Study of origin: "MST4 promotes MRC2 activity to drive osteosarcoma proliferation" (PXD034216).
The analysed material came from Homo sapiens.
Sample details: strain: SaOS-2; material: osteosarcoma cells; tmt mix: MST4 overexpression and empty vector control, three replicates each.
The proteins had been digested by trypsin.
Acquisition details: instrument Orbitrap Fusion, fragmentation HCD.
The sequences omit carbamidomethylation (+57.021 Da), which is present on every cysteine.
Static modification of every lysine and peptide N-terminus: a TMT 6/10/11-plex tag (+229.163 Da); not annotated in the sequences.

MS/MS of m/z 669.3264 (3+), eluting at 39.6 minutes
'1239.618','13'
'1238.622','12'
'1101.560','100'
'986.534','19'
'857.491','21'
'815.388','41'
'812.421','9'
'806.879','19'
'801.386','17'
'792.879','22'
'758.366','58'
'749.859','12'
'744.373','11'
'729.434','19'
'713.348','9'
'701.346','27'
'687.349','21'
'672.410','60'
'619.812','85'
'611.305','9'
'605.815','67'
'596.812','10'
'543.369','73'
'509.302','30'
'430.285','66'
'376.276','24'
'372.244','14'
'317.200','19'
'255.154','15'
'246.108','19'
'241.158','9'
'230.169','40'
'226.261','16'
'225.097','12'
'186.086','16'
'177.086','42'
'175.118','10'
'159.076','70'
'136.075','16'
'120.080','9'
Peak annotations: immonium Y at 136.075 | y2-H2O at 159.076 | y2 at 177.086 | internal-GQ at 186.086 | tag ion at 230.169 | y3-H2O at 246.108 | b1 at 317.200 | b2 at 430.285 | b3 at 543.369 | b9-NH3^2+ at 611.305 | b9^2+ at 619.812 | b4 at 672.410 | b10^2+ at 701.346 | b5 at 729.434 | b11-NH3^2+ at 749.859 | b11^2+ at 758.366 | b12-NH3^2+ at 806.879 | b12^2+ at 815.388 | b6 at 857.491 | b7 at 986.534 | b8 at 1101.560 | b9 at 1238.622 | b9 isotope at 1239.618
Top candidate: SLLEGQEDHYNNLSAS
How sure: secure, 99%
Modified residues: only the fixed ones
Monoisotopic mass: 2004.9592 Da
Error: -0.9 ppm
Intensity explained: 74%
Bonds covered: 13 of 15
Taxon: Homo sapiens
Cleavage: one end was not made by the enzyme